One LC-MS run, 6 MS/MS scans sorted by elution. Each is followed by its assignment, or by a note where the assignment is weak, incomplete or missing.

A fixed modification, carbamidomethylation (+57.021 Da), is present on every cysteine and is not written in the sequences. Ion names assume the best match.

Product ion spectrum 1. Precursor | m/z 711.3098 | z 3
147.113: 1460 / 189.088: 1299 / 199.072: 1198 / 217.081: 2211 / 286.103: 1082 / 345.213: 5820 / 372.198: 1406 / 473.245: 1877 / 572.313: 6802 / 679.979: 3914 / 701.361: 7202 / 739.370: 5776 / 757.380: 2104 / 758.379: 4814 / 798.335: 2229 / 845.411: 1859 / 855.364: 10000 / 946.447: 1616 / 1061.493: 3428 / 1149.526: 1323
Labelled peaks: 147.113 [y1], 189.088 [internal-ST], 199.072 [internal-TD-H2O], 217.081 [internal-TD], 345.213 [y3], 372.198 [b3], 473.245 [b4], 572.313 [b5], 701.361 [b6], 757.380 [y9-H3PO4], 758.379 [b7], 798.335 [y8], 845.411 [b8], 855.364 [y9], 946.447 [b9], 1061.493 [b10]
Ranking:
1. RSQTVEGSTDSEGGGGTT(+79.97)PTK (prob. 80%)
2. RSQTVEGSTDSEGGGGT(+79.97)TPTK (prob. 20%)
The doubt is over which residue is modified.

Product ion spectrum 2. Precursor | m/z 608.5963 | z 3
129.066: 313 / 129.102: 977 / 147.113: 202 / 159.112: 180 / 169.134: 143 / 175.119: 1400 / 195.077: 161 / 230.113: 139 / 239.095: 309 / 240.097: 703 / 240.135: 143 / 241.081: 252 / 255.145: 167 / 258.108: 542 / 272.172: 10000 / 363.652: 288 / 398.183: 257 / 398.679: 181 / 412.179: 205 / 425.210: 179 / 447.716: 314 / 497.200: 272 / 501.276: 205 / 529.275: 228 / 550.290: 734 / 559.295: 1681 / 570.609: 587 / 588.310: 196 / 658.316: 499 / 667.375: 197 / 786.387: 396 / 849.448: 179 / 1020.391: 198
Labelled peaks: 175.119 [y1], 230.113 [a2], 240.097 [b2-H2O], 241.081 [b2-NH3], 255.145 [y2-NH3], 258.108 [b2], 272.172 [y2], 529.275 [y5], 658.316 [y6], 786.387 [y7], 1020.391 [b8-H2O]
Ranking:
1. EQM(+15.99)NRS(+79.97)PVQEAADPR (prob. 90%)
PTMs: oxidation on M3 and phosphorylation on S6 | Share of listed intensity explained: 65% | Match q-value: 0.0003

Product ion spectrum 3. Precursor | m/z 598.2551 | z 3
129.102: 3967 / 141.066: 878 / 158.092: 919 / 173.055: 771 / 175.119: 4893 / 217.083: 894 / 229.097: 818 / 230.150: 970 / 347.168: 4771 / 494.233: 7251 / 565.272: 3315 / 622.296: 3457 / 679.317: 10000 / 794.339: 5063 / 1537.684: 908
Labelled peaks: 158.092 [y1-NH3], 173.055 [internal-DG], 175.119 [y1], 217.083 [internal-TD], 347.168 [y3], 494.233 [y4], 565.272 [y5], 622.296 [y6], 679.317 [y7], 794.339 [y8]
Ranking:
1. ISRDS(+79.97)TTGTDGGAFGDR (prob. 25%)
2. IS(+79.97)RDSTTGTDGGAFGDR (prob. 25%)
3. ISRDSTT(+79.97)GTDGGAFGDR (prob. 15%)
4. ISRDST(+79.97)TGTDGGAFGDR (prob. 15%)
The doubt is over which residue is modified.

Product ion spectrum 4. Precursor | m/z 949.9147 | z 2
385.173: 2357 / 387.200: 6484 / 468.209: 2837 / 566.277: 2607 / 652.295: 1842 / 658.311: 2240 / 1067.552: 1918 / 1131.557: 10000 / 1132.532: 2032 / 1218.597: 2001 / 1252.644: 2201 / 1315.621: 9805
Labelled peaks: 385.173 [b4-H3PO4], 387.200 [y3], 566.277 [y11++], 658.311 [y13++], 1067.552 [y11-CH4SO], 1131.557 [y11], 1218.597 [y12], 1315.621 [y13]
Ranking:
1. SS(+79.97)LDTPSPSGGSLM(+15.99)VPDR (prob. 45%)
2. S(+79.97)SLDTPSPSGGSLM(+15.99)VPDR (prob. 30%)
3. SSLDT(+79.97)PSPSGGSLM(+15.99)VPDR (prob. 15%)
The doubt is over which residue is modified.

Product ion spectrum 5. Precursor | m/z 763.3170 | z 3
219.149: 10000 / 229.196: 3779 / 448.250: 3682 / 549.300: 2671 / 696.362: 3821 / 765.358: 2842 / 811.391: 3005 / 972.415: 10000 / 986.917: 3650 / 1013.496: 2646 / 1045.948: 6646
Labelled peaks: 219.149 [a2], 448.250 [y4], 549.300 [y5], 696.362 [y6], 765.358 [y14++], 811.391 [y7], 972.415 [y18-H3PO4++], 1013.496 [y9], 1045.948 [y19-H3PO4++]
Ranking:
1. VFS(+79.97)DDDDRGSTTTDFTSVSR (prob. 85%)
PTMs: phosphorylation on S3 | Share of listed intensity explained: 86% | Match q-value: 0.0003

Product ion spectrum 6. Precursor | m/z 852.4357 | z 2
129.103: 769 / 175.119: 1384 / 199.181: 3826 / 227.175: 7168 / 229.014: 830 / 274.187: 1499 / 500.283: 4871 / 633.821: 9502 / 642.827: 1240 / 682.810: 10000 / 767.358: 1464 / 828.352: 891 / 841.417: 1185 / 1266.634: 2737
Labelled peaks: 175.119 [y1], 199.181 [a2], 227.175 [b2], 274.187 [y2], 500.283 [y4], 633.821 [y12-H3PO4++], 682.810 [y12++], 1266.634 [y12-H3PO4]
Ranking:
1. IIIPPESSSVT(+79.97)PEVR (prob. 30%)
2. IIIPPES(+79.97)SSVTPEVR (prob. 20%)
3. IIIPPESS(+79.97)SVTPEVR (prob. 20%)
4. IIIPPESSS(+79.97)VTPEVR (prob. 15%)
The doubt is over which residue is modified.

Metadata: Sample species: Caenorhabditis elegans. The sample: material: whole animals, neuronal proteins labelled by TurboID; genotype: pan-neuronal pkc-1(A160E) gain of function; pan-neuronal TurboID; time: young adult; extract: streptavidin-enriched proteins, phosphopeptides. Digested with trypsin. Mass spectrometer Q Exactive HF, fragmentation HCD.